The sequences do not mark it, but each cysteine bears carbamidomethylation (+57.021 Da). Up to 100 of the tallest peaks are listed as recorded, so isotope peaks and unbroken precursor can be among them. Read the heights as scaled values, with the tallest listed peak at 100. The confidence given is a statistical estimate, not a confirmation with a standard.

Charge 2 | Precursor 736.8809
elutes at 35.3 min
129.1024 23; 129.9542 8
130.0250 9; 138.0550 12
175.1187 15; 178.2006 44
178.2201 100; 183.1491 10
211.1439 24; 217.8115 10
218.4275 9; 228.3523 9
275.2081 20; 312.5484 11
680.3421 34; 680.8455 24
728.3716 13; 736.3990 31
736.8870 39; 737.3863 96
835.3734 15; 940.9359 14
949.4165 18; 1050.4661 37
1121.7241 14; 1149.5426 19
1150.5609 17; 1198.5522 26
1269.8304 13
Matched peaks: 1050.4661 (y8); 680.3421 (y11++); 680.8455 (y11++ isotope); 211.1439 (b2); 1149.5426 (y9); 949.4165 (y7); 175.1187 (y1); 835.3734 (y6); 728.3716 (precursor-NH3++); 183.1491 (a2)
Candidate: IPLVTNDECQKR
Assignment confidence: near certain
Lower-ranked matches: n/a
Mods: only the fixed ones | Formula: C61H105N19O21S | Mass error: +1.3 ppm | Matched intensity: 29% | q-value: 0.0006 | Measured neutral mass: 1471.747 Da | Order not shown by the fragments: D7-K11

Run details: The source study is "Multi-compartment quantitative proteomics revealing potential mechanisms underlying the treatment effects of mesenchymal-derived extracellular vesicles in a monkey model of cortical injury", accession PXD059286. Species of origin: Macaca mulatta. Digestion of the proteins employed trypsin. The instrument was Orbitrap Fusion Lumos, and the fragmentation method was HCD.